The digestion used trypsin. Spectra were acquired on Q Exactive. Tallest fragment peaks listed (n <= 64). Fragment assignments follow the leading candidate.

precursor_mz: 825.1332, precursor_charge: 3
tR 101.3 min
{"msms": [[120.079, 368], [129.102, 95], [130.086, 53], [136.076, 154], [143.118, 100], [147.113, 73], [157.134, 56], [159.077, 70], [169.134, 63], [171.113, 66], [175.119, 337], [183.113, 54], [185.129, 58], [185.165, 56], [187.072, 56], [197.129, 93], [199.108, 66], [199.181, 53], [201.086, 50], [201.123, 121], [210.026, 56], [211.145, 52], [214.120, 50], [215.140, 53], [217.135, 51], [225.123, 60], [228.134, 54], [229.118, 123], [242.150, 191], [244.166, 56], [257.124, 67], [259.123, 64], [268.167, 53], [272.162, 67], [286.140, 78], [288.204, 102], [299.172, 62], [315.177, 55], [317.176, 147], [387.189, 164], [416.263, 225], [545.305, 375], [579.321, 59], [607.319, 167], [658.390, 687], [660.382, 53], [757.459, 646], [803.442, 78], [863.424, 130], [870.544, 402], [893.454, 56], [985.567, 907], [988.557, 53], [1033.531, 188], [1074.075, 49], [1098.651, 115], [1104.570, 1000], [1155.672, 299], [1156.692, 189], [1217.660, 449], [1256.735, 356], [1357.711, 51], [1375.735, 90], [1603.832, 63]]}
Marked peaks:
175.119 y1
288.204 y2
416.263 y3
658.390 y5
757.459 y6
870.544 y7
985.567 y8
1098.651 y9
1155.672 y10
1256.735 y11
242.150 b2
607.319 b5
803.442 b7
1033.531 b9
1104.570 b10
1217.660 b11
1375.735 b13
1603.832 b15
225.123 b2-NH3
1357.711 b13-H2O
579.321 a5
143.118 internal GL-CO
157.134 internal AI-CO
159.077 internal TG
169.134 internal PV-CO
171.113 internal GL
183.113 internal VT-H2O
185.129 internal AI
197.129 internal PV
201.086 internal EA
201.123 internal VT
215.140 internal IT
228.134 internal QV
229.118 internal VE
272.162 internal ITG
286.140 internal GLD
387.189 internal TGLD
Putative peptide: LQVEHPVTEAITGLDLVELQLR
Probability correct: 0.98
Chemical formula: C110H185N29O35 | Share of listed intensity explained: 75%